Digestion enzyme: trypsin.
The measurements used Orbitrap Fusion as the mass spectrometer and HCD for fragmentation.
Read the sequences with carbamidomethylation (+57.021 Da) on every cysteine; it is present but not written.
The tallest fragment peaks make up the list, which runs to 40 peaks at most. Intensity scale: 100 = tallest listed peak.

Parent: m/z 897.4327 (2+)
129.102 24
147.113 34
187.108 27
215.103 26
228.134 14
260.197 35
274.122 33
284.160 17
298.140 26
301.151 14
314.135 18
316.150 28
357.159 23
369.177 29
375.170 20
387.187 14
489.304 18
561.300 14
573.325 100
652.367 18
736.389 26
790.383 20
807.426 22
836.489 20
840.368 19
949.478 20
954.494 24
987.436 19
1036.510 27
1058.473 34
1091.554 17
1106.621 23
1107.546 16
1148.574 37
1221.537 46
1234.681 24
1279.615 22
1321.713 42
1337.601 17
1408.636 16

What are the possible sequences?
#1 DVTAQMGHFAYPSEIK - confident

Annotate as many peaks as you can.
129.102: y1-H2O+; 147.113: y1+; 187.108: a2+; 215.103: b2+; 260.197: y2+; 298.140: b3-H2O+; 301.151: int TAQ; 314.135: int PSE; 316.150: b3+; 369.177: b4-H2O+; 387.187: b4+; 573.325: y5+; 736.389: y6+; 790.383: y14++; 807.426: y7+; 840.368: b8+; 954.494: y8+; 987.436: b9+; 1058.473: b10+; 1091.554: y9+; 1148.574: y10+; 1221.537: b11+; 1279.615: y11+
Further peaks fit a co-eluting peptide: ICTVSGAGNVALYTIQK/2 at m/z 897.97, with 274.122: b2+; 375.170: b3+; 489.304: y4+; 652.367: y5+; 836.489: y7+; 1106.621: y10+; 1234.681: y12+; 1321.713: y13+